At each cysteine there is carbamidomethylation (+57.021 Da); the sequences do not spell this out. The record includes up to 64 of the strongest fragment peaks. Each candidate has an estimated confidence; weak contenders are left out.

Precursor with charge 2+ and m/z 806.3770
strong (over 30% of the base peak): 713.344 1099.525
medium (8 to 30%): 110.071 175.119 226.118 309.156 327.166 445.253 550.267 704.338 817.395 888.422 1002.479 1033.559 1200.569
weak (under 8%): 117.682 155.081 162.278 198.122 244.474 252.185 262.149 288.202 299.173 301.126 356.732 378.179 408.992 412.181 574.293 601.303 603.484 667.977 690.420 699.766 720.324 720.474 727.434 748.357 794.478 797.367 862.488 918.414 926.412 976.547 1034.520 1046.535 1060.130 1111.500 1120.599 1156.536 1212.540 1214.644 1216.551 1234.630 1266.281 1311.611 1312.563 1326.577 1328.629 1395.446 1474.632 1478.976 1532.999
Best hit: DAPGATPNAGWEGNVR, very strong
Mods: none | Calculated monoisotopic mass: 1610.7437 Da | Precursor error: -2.7 ppm | Cleavages seen: 10 of 15 | Measured neutral mass: 1610.739 Da
Interpreted peaks: {"int PG": 155.081, "y(1)": 175.119, "int APG": 226.118, "int PGAT": 327.166, "b(5)": 412.181, "y(4)": 445.253, "y(10)++": 550.267, "y(5)": 574.293, "y(14)-H2O++": 704.338, "y(14)++": 713.344, "p-H2O++": 797.367, "y(7)": 817.395, "y(8)": 888.422, "y(9)": 1002.479, "y(10)": 1099.525, "y(11)": 1200.569, "y(13)-NH3": 1311.611, "y(13)": 1328.629}

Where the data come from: The sample: run type: standard. Fragmentation used: HCD. Material: synthetic peptides.